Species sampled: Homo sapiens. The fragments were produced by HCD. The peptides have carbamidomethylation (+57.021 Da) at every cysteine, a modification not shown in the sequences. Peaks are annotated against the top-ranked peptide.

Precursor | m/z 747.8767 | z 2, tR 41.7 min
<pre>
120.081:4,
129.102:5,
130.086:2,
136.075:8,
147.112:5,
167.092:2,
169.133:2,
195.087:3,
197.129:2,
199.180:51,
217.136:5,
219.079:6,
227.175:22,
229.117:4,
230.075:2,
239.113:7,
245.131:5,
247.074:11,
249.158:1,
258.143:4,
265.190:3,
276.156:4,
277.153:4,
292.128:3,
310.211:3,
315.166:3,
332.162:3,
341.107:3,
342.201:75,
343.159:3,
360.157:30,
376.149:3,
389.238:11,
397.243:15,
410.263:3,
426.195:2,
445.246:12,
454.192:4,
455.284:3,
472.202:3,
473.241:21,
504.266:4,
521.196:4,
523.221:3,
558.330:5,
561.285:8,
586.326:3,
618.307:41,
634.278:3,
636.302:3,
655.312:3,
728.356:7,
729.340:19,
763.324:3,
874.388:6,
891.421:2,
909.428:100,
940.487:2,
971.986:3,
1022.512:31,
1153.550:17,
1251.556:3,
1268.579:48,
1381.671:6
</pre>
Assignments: 129.102: y1-H2O, 130.086: y1-NH3, 136.075: Imm-Y, 147.112: y1, 199.180: a2, 217.136: internal MI-CO, 219.079: internal DM-CO, 227.175: b2, 229.117: internal LD, 230.075: internal GGD, 245.131: internal MI, 247.074: internal DM, 249.158: internal IY-CO, 258.143: y2-H2O, 276.156: y2, 277.153: internal IY, 292.128: internal YQ, 342.201: b3, 343.159: internal GGDL, 360.157: internal LDM, 389.238: y3, 445.246: a4, 473.241: b4, 504.266: y4, 523.221: internal DMIY, 558.330: a5, 561.285: y5, 586.326: b5, 618.307: y6, 728.356: y7-H2O, 729.340: y7-NH3, 891.421: y8-H2O, 909.428: y8, 1022.512: y9, 1153.550: y10, 1251.556: y11-NH3, 1268.579: y11, 1381.671: y12
Leading candidate: ILDMIYQGGDLEK
Reliability: confident, 99%
Intensity explained: 86% | Bonds covered: 11 of 12 | Order not fixed by the main ion series: Y6-Q7